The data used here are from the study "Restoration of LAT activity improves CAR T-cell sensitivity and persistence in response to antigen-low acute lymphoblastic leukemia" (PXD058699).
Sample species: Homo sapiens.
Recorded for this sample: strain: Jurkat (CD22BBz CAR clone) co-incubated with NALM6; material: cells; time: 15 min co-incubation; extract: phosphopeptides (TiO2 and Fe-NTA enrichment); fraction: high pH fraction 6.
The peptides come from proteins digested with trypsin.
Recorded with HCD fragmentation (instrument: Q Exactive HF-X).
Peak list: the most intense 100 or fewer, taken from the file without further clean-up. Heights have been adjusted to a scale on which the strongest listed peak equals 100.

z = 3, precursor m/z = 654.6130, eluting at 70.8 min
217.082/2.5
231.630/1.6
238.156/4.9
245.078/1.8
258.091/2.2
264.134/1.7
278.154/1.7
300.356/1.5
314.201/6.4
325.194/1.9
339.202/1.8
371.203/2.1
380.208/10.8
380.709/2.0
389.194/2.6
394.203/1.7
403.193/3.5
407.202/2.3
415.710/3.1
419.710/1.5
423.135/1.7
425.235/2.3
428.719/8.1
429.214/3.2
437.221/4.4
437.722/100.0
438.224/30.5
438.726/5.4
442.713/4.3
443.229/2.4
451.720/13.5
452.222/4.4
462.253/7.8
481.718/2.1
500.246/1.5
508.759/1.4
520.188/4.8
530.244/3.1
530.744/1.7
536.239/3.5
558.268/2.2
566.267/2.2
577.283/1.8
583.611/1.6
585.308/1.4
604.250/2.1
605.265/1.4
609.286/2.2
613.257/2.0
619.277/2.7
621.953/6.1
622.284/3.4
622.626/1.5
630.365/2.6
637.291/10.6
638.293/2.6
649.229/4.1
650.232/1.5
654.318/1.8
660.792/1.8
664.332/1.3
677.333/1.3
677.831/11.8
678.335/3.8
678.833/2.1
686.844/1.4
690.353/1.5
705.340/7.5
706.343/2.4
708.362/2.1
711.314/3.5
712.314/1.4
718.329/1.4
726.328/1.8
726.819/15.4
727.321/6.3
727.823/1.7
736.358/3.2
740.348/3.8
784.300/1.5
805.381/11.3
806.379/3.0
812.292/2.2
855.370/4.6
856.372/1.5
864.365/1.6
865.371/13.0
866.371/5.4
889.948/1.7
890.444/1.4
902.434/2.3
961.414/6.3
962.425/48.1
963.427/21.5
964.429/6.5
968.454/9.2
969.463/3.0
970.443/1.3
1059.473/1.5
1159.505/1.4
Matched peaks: 314.20 -> y2 +YK[Label:2H(4)] | 558.27 -> y4 +DE | 705.34 -> y5 +F | 865.37 -> y6 +C[Carbamidomethyl] | 962.43 -> y7 +P | 481.72 -> y7(2+) | 1059.47 -> y8 +P | 530.24 -> y8(2+) | 245.08 -> b2 +DE | 407.20 -> b3 +R[Label:13C(6)] | 536.24 -> b4 +E | 637.29 -> b5 +T | 736.36 -> b6 +V | 425.24 -> y3-H2O | 389.19 -> b3-H2O | 619.28 -> b5-H2O | 805.38 -> b7-H3PO4 | 403.19 -> b7-H3PO4(2+) | 902.43 -> b8-H3PO4 | 451.72 -> b8-H3PO4(2+) | 500.25 -> b9-H3PO4(2+) | 1159.51 -> b10-H3PO4 | 711.31 -> b12-H3PO4(2+) | 217.08 -> a2 | 708.36 -> a6 | 621.95 -> p-H3PO4(3+) | 423.14 -> C[Carbamidomethyl]FD internal | 520.19 -> PC[Carbamidomethyl]FD internal | 649.23 -> PC[Carbamidomethyl]FDE internal | 812.29 -> PC[Carbamidomethyl]FDEY internal | 452.22 -> b8-H3PO4(2+) iso1 | 530.74 -> y8(2+) iso1 | 622.28 -> p-H3PO4(3+) iso1 | 638.29 -> b5 iso1 | 650.23 -> PC[Carbamidomethyl]FDE internal iso1 | 706.34 -> y5 iso1 | 806.38 -> b7-H3PO4 iso1 | 866.37 -> y6 iso1 | 963.43 -> y7 iso1 | 964.43 -> y7 iso2
Sequence: DER[Label:13C(6)]ETVS[Phospho]PPC[Carbamidomethyl]FDEYK[Label:2H(4)] (0.99)
PTMs: a heavy SILAC label on R3, phosphorylation on S7, carbamidomethylation on C10 and a SILAC label on K15
Formula: C74[13C]6H115[2H]4N20O33PS
Precursor error: +0.6 ppm
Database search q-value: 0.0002
Source protein: PR domain zinc finger protein 2 (PRDM2, Q13029)
Protein's organism: Homo sapiens
Order not fixed by the main ion series: D1-E2, D12-E13, Y14-K15